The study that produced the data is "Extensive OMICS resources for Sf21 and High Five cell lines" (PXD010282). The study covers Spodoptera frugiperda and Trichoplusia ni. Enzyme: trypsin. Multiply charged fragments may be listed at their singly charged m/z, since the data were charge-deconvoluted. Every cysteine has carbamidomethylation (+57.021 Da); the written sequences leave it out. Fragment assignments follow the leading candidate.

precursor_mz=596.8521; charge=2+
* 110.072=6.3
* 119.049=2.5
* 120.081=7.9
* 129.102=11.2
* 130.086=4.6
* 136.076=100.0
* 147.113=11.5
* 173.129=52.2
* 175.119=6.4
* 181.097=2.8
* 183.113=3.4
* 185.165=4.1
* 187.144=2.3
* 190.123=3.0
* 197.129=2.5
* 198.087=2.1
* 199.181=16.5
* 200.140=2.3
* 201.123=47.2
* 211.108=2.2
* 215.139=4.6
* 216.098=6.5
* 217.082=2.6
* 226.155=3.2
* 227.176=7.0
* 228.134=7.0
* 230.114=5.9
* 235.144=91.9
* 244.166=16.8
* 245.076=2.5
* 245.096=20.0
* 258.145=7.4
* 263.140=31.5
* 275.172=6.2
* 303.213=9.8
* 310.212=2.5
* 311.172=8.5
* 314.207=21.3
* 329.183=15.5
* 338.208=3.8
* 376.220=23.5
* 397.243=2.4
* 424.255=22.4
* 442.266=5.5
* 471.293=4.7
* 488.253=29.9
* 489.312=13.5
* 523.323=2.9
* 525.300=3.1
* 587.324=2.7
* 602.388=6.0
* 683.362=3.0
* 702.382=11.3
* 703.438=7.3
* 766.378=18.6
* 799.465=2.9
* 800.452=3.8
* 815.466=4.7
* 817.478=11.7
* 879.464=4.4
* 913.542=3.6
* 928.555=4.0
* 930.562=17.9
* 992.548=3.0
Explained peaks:
147.113  y1 +K
275.172  y2 +Q
602.388  y5 +ILT
703.438  y6 +T
930.562  y8 +LN
263.140  b2 +YV
376.220  b3 +L
817.478  b7
129.102  y1-H2O
130.086  y1-NH3
258.145  y2-NH3
471.293  y4-H2O
913.542  y8-NH3
799.465  b7-H2O
800.452  b7-NH3
235.144  a2
187.144  int(TI-CO)
197.129  int(TI-H2O)
198.087  int(NT-H2O)
199.181  int(IL-CO)
200.140  int(LN-CO)
215.139  int(TI)
216.098  int(NT)
227.176  int(IL)
228.134  int(LN)
230.114  int(TQ)
311.172  int(LNT-H2O)
329.183  int(LNT)
442.266  int(LNTI)
136.076  immonium Y
Suggested sequence: YVLNTILTQK (prob. 99%)
Chemical formula: C55H93N13O16
Calculated mass: 1191.6863 Da
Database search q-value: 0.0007